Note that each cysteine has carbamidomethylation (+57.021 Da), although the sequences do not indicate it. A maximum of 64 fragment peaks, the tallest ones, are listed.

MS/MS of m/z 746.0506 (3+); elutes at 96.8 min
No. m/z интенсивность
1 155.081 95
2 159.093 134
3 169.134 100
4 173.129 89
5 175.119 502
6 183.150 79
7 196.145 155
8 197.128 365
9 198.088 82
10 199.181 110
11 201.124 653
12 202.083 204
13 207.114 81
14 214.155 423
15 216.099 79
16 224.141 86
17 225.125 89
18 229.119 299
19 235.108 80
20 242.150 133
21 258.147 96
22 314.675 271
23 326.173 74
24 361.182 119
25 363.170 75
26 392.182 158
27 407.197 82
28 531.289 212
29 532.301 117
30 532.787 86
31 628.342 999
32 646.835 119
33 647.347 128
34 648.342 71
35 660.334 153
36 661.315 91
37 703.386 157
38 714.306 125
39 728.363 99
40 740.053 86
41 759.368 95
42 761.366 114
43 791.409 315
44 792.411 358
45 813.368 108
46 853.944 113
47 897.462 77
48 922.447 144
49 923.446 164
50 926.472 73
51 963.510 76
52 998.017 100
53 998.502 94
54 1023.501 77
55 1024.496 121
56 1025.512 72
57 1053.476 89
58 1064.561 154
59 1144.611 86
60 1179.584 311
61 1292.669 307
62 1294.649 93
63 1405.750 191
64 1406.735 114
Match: QLSNSSDVLLDTFRPGVMEK
Confidence: 0.99
Modifications: none
Theoretical neutral mass: 2235.1205 Da
Precursor error: +4.2 ppm
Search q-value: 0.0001
Protein: Alpha-methylacyl-CoA racemase (A0A8R2AKG7)
Location: 67-86
Taxon: Bombyx mori
Residues whose order the peaks leave open: Q1-L2, S3-N4, S6-V8, F13-R14, P15-V17, M18-K20
Explained peaks:
214.155	a2
224.141	b2-H2O
225.125	b2-NH3
242.150	b2
258.147	y2-H2O
407.197	y3
532.787	y9²⁺
646.835	y11²⁺
660.334	y6
703.386	y12²⁺
714.306	b7-H2O
740.053	prec-H2O³⁺
813.368	b8-H2O
853.944	y15²⁺
897.462	y16²⁺
926.472	b9-H2O
963.510	y8
1064.561	y9
1179.584	y10
1292.669	y11
1405.750	y12
Looks chimeric with: DLYANTVMSGGTTMYPGIADR (3+, m/z 745.02): y1 175.119, b2 229.119, y3 361.182, b3 392.182, y5 531.289, y6 628.342, y7 791.409, y8 922.447, y9 1023.501

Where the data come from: Species of origin: Bombyx mori. Cryo-milled whole animals lysed in LDS/DTT, short NuPAGE gel run, in-gel trypsin digestion, C18 StageTips; 50 cm C18 nanoLC, Orbitrap Exploris 480, positive mode, top-20 DDA; MaxQuant LFQ. The sample: material: whole animal; time: egg, freshly laid (white); stage: egg. Digest: trypsin. Fragment spectra were generated by HCD and measured on Orbitrap Exploris 480.